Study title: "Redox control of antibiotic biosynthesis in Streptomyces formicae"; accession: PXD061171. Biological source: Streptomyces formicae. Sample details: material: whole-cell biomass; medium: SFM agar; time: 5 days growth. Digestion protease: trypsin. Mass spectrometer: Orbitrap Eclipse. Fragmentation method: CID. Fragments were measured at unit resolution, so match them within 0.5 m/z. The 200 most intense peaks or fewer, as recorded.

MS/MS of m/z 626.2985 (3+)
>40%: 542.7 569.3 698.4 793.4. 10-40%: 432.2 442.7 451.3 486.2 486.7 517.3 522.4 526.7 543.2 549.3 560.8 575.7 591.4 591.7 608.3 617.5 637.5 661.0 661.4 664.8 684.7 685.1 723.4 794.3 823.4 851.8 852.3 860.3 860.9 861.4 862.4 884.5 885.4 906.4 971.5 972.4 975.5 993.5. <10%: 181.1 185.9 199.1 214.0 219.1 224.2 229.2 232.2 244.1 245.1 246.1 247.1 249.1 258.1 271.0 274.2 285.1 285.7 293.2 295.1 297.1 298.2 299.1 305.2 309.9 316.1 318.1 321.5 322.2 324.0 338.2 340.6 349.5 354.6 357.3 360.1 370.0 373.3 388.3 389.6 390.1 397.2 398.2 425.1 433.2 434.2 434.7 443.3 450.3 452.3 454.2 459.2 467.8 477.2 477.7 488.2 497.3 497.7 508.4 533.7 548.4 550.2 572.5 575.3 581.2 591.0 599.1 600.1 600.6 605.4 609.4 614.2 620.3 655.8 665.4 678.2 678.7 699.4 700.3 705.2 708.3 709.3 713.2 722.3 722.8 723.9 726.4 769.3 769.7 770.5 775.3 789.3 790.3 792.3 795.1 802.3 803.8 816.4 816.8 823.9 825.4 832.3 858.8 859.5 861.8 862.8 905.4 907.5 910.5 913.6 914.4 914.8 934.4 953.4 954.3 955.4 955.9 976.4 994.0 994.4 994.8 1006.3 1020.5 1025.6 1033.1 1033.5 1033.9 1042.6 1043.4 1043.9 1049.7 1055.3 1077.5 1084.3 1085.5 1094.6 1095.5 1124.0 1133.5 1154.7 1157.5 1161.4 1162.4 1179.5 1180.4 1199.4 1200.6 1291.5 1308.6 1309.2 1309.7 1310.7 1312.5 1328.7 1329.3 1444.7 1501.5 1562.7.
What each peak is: 246.1 (y2 +AR), 432.2 (y3 +W), 569.3 (y4 +H), 698.4 (y5 +E), 884.5 (y6 +W), 442.7 (y6++), 971.5 (y7 +S), 486.2 (y7++), 542.7 (y8++ +L), 664.8 (y10++ +ED), 722.3 (y11++ +D), 434.2 (b1 +(+304.21)-E), 549.3 (b2 +D), 793.4 (b4 +ED), 906.4 (b5 +L), 993.5 (b6 +S), 497.3 (b6++), 1179.5 (b7 +W), 1308.6 (b8 +E), 723.4 (b9++ +H), 816.4 (b10++ +W), 851.8 (b11++ +A), 953.4 (y7-H2O), 591.4 (y9-H2O++), 975.5 (b6-H2O), 581.2 (b7-H2O++), 433.2 (y3 isotope), 550.2 (b2 isotope), 699.4 (y5 isotope), 794.3 (b4 isotope), 885.4 (y6 isotope), 907.5 (b5 isotope), 972.4 (y7 isotope), 976.4 (b6-H2O isotope), 1180.4 (b7 isotope)
Proposed peptide: (+304.21)-EDEDLSWEHWAR, probability 99%
Calculated monoisotopic mass: 1875.8712 Da | Precursor mass error: +1.3 ppm | Intensity explained: 48% | Bond coverage: 10 of 11 | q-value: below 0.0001 | From protein: Polyphosphate glucokinase (KY5_5180, A0A291QF66) | Protein positions: 172-183 | Protein's organism: Streptomyces formicae | Order not shown by the fragments: E3-D4